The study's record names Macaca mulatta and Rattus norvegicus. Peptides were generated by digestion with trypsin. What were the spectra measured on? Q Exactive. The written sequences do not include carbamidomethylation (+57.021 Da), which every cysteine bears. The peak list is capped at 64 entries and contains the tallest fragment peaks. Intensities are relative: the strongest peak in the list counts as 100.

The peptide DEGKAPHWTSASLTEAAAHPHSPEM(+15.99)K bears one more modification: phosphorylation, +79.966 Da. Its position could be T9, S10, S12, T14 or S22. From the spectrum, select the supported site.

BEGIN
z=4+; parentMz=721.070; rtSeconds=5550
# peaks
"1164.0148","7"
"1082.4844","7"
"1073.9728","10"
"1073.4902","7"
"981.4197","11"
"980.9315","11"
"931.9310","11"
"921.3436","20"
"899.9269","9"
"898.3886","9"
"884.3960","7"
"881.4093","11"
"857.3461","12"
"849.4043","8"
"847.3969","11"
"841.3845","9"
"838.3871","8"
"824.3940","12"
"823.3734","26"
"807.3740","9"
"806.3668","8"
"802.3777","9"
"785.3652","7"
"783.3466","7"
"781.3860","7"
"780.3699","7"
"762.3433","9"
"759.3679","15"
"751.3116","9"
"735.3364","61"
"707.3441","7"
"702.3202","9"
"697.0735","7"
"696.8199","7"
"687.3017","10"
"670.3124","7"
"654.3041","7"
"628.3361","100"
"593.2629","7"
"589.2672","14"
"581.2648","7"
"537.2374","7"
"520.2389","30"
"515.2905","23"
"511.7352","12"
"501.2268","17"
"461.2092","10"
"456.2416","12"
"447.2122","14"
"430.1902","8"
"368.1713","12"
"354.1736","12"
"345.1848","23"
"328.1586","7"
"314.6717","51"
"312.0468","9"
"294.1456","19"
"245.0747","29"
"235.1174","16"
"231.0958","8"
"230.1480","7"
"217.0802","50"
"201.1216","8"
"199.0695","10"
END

The site turns out to be S22: DEGKAPHWTSASLTEAAAHPHS(+79.97)PEM(+15.99)K. b19^3 at 654.3041 and y7 at 921.3436: consistent with S22, not with T14. The ions b19^3 at 654.3041, y13^2 at 751.3116 and y7 at 921.3436 fit S22 and not S12. There is a fit between b19^3 at 654.3041, y13^2 at 751.3116 and y7 at 921.3436 and S22, and none between b19^3 at 654.3041, y13^2 at 751.3116 and y7 at 921.3436 and S10.

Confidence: very high, 99%
Labelled peaks: 201.1216 [int SL], 217.0802 [a2], 230.1480 [y2-CH4SO], 231.0958 [int TE], 235.1174 [int PH], 245.0747 [b2], 294.1456 [y2], 368.1713 [b7^2], 430.1902 [b4], 456.2416 [y4-CH4SO], 461.2092 [b8^2], 501.2268 [b5], 511.7352 [b9^2], 520.2389 [y4], 589.2672 [y5-H3PO4], 654.3041 [b19^3], 702.3202 [y13-H3PO4^2], 707.3441 [a7], 735.3364 [b7], 751.3116 [y13^2], 802.3777 [y15-H3PO4^2], 823.3734 [y7-H3PO4], 841.3845 [b16^2], 857.3461 [y7-CH4SO], 881.4093 [y17-H3PO4^2], 921.3436 [y7], 931.9310 [y18-H3PO4^2]